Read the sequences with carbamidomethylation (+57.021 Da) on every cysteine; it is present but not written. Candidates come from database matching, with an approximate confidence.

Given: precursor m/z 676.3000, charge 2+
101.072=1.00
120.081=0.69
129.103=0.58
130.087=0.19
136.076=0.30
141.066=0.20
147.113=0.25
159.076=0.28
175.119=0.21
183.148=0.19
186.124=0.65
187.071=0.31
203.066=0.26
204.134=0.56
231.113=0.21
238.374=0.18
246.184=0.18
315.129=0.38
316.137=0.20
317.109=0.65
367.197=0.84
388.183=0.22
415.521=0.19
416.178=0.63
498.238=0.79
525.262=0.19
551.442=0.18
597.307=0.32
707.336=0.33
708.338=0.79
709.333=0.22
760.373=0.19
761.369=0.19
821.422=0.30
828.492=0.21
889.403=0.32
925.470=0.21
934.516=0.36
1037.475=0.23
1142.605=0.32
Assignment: ADQFEYVMYGK with an M+1 precursor
Certainty: 85%
Not ruled out: ADQ[Deamidated]FEYVMYGK, 5%
Deamidation and a 13C precursor both add about 1 Da.
Calculated mass: 1349.5962 Da
Share of listed intensity explained: 51%
Protein match: DNA-directed RNA polymerases I, II, and III subunit RPABC3 (POLR2H, P52434)
Observed mass: 1350.585 Da (M+1 peak)
Residues the ladder does not order: A1-D2, F4-E5
Identified fragments under the best match: y1 (147.113); y2 (204.134); y3 (367.197); y4 (498.238); y5 (597.307); y6 (760.373); b2 (187.071); b3 (315.129); y1-H2O (129.103); y1-NH3 (130.087); y2-H2O (186.124); a2 (159.076); imm(Q) (101.072); imm(F) (120.081); imm(Y) (136.076)

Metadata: Sample species: Homo sapiens. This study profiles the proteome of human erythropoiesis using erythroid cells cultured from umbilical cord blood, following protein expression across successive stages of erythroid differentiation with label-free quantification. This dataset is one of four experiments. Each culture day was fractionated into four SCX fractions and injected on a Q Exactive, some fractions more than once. Proteins were cut into peptides with trypsin. Fragmented by HCD.